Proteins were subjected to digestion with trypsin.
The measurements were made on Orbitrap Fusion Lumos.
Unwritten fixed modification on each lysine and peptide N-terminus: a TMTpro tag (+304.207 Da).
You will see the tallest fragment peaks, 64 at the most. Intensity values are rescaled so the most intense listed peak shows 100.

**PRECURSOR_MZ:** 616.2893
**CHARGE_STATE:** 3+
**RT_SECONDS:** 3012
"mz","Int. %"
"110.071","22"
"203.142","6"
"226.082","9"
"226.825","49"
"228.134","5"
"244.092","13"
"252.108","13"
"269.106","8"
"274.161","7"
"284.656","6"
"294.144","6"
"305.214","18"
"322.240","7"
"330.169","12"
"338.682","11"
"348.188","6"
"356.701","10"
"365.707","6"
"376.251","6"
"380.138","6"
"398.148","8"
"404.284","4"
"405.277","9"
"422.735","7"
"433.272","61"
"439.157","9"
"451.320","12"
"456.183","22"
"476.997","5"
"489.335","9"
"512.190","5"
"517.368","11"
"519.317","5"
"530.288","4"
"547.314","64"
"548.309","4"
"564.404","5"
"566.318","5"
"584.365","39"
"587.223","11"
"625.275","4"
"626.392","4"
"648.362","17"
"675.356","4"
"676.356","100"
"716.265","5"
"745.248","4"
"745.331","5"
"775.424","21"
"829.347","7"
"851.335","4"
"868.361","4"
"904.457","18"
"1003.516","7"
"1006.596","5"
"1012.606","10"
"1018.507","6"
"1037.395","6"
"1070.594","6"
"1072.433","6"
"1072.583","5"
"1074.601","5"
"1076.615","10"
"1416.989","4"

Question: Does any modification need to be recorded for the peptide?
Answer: No, nothing to report.

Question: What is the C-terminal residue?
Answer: That is glycine (G).

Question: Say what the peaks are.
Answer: {"456.183": "y4", "587.223": "y5", "716.265": "y6", "829.347": "y7", "1072.433": "y9", "433.272": "b1", "547.314": "b2", "676.356": "b3", "775.424": "b4", "1018.507": "b6", "439.157": "y4-NH3", "530.288": "b2-NH3", "405.277": "a1", "519.317": "a2", "648.362": "a3", "226.082": "internal NE-H2O", "228.134": "internal NL", "244.092": "internal NE", "252.108": "internal HN", "269.106": "internal MH", "380.138": "internal EMH-H2O", "398.148": "internal EMH", "512.190": "internal EMHN", "110.071": "imm. H", "305.214": "tag ion"}

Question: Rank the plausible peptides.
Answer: QNEVENLEMHNEG 99%

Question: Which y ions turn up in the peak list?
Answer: y4, y5, y6, y7 and y9.

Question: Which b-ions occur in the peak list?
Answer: b1, b2, b3, b4 and b6.

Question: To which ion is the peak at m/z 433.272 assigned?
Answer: m/z 433.272 is assigned as b1, that is, the first residue (Q), charge 1+.

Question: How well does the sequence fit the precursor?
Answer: Calculation gives m/z 616.2902, hence an error of -1.5 ppm.